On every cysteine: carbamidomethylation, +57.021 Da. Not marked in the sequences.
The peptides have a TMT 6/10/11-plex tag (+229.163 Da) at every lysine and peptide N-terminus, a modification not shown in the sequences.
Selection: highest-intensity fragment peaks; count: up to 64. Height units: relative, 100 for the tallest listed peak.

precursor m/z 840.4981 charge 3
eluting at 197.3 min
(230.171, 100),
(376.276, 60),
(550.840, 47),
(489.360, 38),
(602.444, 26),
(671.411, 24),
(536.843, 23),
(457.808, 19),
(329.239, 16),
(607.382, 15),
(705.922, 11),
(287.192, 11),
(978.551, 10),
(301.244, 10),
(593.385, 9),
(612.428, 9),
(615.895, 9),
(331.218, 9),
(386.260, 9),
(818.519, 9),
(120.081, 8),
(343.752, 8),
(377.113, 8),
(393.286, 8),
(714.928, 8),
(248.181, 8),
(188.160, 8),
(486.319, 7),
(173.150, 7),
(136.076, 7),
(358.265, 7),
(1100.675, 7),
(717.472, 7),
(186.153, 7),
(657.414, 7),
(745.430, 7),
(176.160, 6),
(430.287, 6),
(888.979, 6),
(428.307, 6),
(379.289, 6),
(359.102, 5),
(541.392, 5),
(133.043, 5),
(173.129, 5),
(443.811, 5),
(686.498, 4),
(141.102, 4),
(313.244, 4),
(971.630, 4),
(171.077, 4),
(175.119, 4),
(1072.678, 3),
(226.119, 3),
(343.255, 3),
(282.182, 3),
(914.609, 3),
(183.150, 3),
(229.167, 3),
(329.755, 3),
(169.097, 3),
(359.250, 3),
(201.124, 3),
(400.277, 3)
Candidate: VKVEGELQSICTDILK, almost certain, 99%
PTMs: only the fixed ones
Monoisotopic mass: 2518.4649 Da
Error: +3.0 ppm
Neutral mass: 2518.472 Da
Peak annotations:
(230.171, 100) tag ion,
(376.276, 60) y1,
(550.840, 47) b6^2+,
(489.360, 38) y2,
(602.444, 26) y3,
(671.411, 24) b8^2+,
(536.843, 23) n/a,
(457.808, 19) b4^2+,
(329.239, 16) b1,
(607.382, 15) b7^2+,
(705.922, 11) b9-H2O^2+,
(287.192, 11) n/a,
(978.551, 10) y6,
(301.244, 10) a1,
(593.385, 9) n/a,
(612.428, 9) n/a,
(615.895, 9) n/a,
(331.218, 9) n/a,
(386.260, 9) n/a,
(818.519, 9) y5,
(120.081, 8) n/a,
(343.752, 8) b2^2+,
(377.113, 8) internal-CTD,
(393.286, 8) b3^2+,
(714.928, 8) b9^2+,
(248.181, 8) n/a,
(188.160, 8) n/a,
(486.319, 7) b5^2+,
(173.150, 7) n/a,
(136.076, 7) n/a,
(358.265, 7) y1-H2O,
(1100.675, 7) b6,
(717.472, 7) y4,
(186.153, 7) n/a,
(657.414, 7) n/a,
(745.430, 7) n/a,
(176.160, 6) n/a,
(430.287, 6) n/a,
(888.979, 6) n/a,
(428.307, 6) n/a,
(379.289, 6) n/a,
(359.102, 5) internal-CTD-H2O,
(541.392, 5) n/a,
(133.043, 5) C(cam) immonium,
(173.129, 5) internal-SI-CO,
(443.811, 5) n/a,
(686.498, 4) b2,
(141.102, 4) n/a,
(313.244, 4) n/a,
(971.630, 4) b5,
(171.077, 4) n/a,
(175.119, 4) n/a,
(1072.678, 3) a6,
(226.119, 3) n/a,
(343.255, 3) n/a,
(282.182, 3) n/a,
(914.609, 3) b4,
(183.150, 3) n/a,
(229.167, 3) n/a,
(329.755, 3) n/a,
(169.097, 3) n/a,
(359.250, 3) y1-NH3,
(201.124, 3) internal-SI,
(400.277, 3) n/a

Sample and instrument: Organism(s): Emiliania huxleyi. Digested with trypsin. Instrument: Q Exactive HF, HCD.